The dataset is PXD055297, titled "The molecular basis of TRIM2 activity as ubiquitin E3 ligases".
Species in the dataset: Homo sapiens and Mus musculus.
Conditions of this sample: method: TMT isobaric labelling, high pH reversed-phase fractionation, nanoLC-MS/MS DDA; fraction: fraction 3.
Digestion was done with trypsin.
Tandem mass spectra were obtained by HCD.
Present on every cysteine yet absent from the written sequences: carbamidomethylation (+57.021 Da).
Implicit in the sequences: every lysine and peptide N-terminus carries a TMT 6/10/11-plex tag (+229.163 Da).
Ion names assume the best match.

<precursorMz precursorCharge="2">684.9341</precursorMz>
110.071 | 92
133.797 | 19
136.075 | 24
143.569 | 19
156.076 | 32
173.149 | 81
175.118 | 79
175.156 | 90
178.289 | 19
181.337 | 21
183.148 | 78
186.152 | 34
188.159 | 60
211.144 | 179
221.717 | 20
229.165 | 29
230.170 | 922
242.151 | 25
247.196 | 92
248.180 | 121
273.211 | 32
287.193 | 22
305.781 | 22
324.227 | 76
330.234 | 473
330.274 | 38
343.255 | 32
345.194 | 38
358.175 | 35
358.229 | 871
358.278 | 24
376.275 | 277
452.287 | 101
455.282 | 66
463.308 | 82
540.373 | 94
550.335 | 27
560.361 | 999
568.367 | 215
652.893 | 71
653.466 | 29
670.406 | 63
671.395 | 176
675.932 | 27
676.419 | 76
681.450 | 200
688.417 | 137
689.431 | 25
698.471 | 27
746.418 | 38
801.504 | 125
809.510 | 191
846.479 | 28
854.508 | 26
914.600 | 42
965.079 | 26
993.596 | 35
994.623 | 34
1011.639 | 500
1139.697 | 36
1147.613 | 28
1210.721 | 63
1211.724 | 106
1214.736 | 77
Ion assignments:
ion	m/z
y1+ +K	376.275
y2+ +S	463.308
y3+ +P	560.361
y4+ +Q	688.417
y5+ +L	801.504
y7+ +PL	1011.639
b1+ +Q	358.229
b2+ +P	455.282
b3+ +L	568.367
b4+ +L	681.450
b5+ +Q	809.510
b7+ +PS	993.596
y4-H2O+	670.406
y4-NH3+	671.395
y7-NH3+	994.623
a1+	330.234
a3+	540.373
p-H2O++	675.932
p-NH3++	676.419
internal PL-CO	183.148
internal PL	211.144
internal LQ	242.151
internal PLL	324.227
internal PLLQ	452.287
cleaved tag	230.170
Candidate peptides:
  QPLLQPSK	99%
Chemical formula: C57[13C]8H111N13[15N]2O16
Precursor error: -0.4 ppm
Backbone bonds with an ion: 7 of 7
Source protein: BRD4-interacting chromatin-remodeling complex-associated protein (Bicra, F8VPZ9)
Species: Mus musculus
Precursor neutral mass: 1367.854 Da
Residues the ladder does not order: none